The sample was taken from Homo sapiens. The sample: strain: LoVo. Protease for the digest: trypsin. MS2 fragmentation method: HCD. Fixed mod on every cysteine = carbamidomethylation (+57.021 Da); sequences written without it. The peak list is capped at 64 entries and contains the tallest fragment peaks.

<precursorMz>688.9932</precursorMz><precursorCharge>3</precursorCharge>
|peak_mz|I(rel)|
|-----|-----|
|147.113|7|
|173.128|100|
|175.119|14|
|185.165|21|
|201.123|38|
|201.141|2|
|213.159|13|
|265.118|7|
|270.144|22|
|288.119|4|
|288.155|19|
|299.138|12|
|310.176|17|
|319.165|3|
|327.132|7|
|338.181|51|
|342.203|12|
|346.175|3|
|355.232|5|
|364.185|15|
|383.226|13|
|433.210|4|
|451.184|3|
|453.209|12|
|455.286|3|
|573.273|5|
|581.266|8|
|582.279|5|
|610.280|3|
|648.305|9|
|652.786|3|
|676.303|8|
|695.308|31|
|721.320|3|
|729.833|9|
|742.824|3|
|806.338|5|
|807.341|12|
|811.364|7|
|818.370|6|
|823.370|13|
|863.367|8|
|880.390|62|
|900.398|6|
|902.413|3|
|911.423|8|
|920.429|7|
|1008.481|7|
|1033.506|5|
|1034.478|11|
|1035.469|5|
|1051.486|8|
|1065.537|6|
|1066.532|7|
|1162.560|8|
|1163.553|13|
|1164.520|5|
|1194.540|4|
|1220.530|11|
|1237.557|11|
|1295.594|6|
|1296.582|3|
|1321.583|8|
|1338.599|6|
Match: [Carbamyl]-SISLYYTGEKGQNQDYR 80% or SISLYYTGEK[Carbamyl]GQNQDYR 20%
Species: Homo sapiens
Neutral mass: 2063.958 Da
What each peak is (best match): 175.119 is y1, 288.119 is int TGE, 338.181 is y2, 346.175 is int SLY-18, 364.185 is int SLY, 451.184 is int YTGE, 453.209 is y3, 581.266 is y4, 648.305 is y11(2+), 695.308 is y5, 721.320 is y12-17(2+), 729.833 is y12(2+), 806.338 is y6-17, 811.364 is y13(2+), 823.370 is y6, 863.367 is y7-17, 880.390 is y7, 902.413 is y15-18(2+), 911.423 is y15(2+), 1008.481 is y8, 1194.540 is y10, 1295.594 is y11